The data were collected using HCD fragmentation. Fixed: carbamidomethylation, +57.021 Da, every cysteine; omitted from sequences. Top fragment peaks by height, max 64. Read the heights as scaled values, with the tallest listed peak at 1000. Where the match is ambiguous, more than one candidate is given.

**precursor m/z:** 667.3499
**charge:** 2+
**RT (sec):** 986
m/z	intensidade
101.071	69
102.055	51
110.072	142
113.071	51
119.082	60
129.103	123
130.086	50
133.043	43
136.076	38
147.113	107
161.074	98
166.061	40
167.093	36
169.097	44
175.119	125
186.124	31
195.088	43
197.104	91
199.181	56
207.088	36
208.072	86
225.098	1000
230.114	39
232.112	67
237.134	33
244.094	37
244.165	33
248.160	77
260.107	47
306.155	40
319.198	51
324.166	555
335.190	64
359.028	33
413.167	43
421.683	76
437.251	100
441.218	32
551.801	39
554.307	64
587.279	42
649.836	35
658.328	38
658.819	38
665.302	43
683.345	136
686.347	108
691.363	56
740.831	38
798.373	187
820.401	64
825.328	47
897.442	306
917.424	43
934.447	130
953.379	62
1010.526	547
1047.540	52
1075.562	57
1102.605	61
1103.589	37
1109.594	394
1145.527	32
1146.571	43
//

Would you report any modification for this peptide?
No, nothing to report.

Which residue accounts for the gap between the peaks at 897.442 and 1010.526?
They sit 113.084 apart, and that matches leucine or isoleucine (L/I) (residue mass 113.084).

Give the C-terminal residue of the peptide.
That is arginine (R).

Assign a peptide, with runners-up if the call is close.
SHVIVDEIHER
Assignment confidence: high, 90%

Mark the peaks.
immonium E (102.06), immonium H (110.07), y1 (175.12), a2 (197.10), b2-H2O (207.09), b2 (225.10), internal-HV (237.13), b3-H2O (306.16), b3 (324.17), b4 (437.25), y3 (441.22), y4 (554.31), y5 (683.35), y6 (798.37), y7 (897.44), y8 (1010.53), y9 (1109.59)